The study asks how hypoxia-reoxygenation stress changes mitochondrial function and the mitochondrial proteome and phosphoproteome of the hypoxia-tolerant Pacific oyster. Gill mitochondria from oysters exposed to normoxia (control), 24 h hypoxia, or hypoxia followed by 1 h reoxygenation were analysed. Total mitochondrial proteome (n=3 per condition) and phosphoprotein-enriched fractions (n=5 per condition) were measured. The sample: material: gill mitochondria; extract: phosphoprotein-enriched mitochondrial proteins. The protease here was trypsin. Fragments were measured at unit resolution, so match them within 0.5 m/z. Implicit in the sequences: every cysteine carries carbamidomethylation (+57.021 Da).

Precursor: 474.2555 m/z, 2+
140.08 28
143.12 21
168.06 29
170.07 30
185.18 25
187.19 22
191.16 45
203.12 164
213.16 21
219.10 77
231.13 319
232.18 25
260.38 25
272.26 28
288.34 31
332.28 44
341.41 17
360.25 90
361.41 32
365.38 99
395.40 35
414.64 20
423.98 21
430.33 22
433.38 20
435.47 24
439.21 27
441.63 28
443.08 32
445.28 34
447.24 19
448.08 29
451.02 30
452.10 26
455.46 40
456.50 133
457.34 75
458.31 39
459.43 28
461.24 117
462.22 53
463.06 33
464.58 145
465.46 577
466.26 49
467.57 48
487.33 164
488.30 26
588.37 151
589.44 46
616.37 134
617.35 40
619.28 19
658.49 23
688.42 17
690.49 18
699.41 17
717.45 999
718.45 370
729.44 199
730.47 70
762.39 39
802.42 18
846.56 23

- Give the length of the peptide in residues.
  A total of 8 residues.

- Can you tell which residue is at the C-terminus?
  K, lysine.

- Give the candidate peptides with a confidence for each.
  TEEINTIK (very strong, 98%)

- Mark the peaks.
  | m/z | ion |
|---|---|
| 260.38 | y2 +IK |
| 588.37 | y5 +INT |
| 717.45 | y6 +E |
| 846.56 | y7 +E |
| 231.13 | b2 +TE |
| 360.25 | b3 +E |
| 688.42 | b6 +INT |
| 699.41 | y6-H2O |
| 213.16 | b2-H2O |
| 203.12 | a2 |
| 332.28 | a3 |
| 465.46 | parent-H2O++ |
| 589.44 | y5 13C |
| 718.45 | y6 13C |